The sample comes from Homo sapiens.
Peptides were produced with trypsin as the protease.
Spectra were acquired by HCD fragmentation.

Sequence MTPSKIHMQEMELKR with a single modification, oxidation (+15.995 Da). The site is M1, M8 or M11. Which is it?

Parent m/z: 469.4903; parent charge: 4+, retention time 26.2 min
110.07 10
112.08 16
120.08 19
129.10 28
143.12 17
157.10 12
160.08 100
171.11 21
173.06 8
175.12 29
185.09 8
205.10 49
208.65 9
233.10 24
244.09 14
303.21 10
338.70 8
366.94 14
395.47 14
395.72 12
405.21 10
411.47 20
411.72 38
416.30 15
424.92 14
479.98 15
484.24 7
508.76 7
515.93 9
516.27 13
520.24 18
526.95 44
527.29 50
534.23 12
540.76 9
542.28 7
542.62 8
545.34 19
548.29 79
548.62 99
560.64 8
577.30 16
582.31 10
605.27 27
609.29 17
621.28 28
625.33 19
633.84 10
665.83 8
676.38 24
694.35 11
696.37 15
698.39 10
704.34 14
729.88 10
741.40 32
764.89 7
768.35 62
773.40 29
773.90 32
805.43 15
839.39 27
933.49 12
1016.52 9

y5 at 676.38, y6 at 805.43 and y7 at 933.49 can be matched with the modification on M8, but not with it on M11. Placement on M8 fits b2 at 233.10, y13 3+ at 548.29 and y12 2+ at 773.40; placement on M1 does not. The modification is placed on M8, which gives MTPSKIHM[+15.9949]QEMELKR.

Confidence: 0.99
Annotated peaks: immonium H at 110.07, y1 at 175.12, a2 at 205.10, y3 2+ at 208.65, b2 at 233.10, y2 at 303.21, y5 2+ at 338.70, y13 4+ at 411.47, y13 4+ isotope at 411.72, y3 at 416.30, y8-CH4SO 2+ at 508.76, y12 3+ at 515.93, y12 3+ isotope at 516.27, y8 2+ at 540.76, y4 at 545.34, y13 3+ at 548.29, y13 3+ isotope at 548.62, y9-CH4SO 2+ at 577.30, y9 2+ at 609.29, y10-CH4SO 2+ at 633.84, y10 2+ at 665.83, y5 at 676.38, y11 2+ at 729.88, y12-CH4SO 2+ at 741.40, y12-NH3 2+ at 764.89, y12 2+ at 773.40, y12 2+ isotope at 773.90, y6 at 805.43, y7 at 933.49, y8-CH4SO at 1016.52